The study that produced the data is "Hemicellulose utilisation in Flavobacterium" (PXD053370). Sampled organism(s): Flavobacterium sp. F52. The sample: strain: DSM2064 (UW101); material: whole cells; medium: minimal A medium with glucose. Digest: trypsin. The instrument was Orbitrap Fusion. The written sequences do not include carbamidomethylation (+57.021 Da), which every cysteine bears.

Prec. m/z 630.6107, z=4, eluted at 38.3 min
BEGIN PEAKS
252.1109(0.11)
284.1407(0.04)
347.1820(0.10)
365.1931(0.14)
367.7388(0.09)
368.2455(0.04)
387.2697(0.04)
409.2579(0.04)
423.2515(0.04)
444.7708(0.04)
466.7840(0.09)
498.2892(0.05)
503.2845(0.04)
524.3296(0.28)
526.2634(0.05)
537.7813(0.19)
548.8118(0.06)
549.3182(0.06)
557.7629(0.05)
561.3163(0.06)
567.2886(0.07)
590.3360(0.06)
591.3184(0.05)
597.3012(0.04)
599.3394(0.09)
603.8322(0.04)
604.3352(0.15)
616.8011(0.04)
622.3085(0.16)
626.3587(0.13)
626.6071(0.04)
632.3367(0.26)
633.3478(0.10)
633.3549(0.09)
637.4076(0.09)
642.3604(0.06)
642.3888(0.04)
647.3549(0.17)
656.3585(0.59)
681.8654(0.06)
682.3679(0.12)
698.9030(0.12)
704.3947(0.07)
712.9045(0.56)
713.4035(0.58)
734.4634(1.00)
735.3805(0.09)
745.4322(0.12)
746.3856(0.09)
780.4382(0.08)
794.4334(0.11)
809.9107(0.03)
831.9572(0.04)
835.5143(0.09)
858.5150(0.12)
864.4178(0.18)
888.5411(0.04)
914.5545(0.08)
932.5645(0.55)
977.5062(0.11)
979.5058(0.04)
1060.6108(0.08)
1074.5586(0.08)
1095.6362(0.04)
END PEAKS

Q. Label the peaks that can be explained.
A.
387.2697,y3
524.3296,y4
637.4076,y5
734.4634,y6
367.7388,y6++
835.5143,y7
932.5645,y8
466.7840,y8++
1095.6362,y9
252.1109,b2
365.1931,b3
561.3163,b5
745.4322,b7
858.5150,b8
498.2892,b9++
548.8118,b10++
599.3394,b11++
656.3585,b12++
712.9045,b13++
794.4334,b14++
409.2579,y7-H2O++
914.5545,y8-H2O
347.1820,b3-H2O
590.3360,b11-H2O++
647.3549,b12-H2O++
704.3947,b13-NH3++
626.3587,p-NH3++++
549.3182,b10++ isotope
626.6071,p-NH3++++ isotope
713.4035,b13++ isotope

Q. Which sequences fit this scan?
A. {"HNIPVALLHTTNLYPTPIHLVR": "very high, 99%"}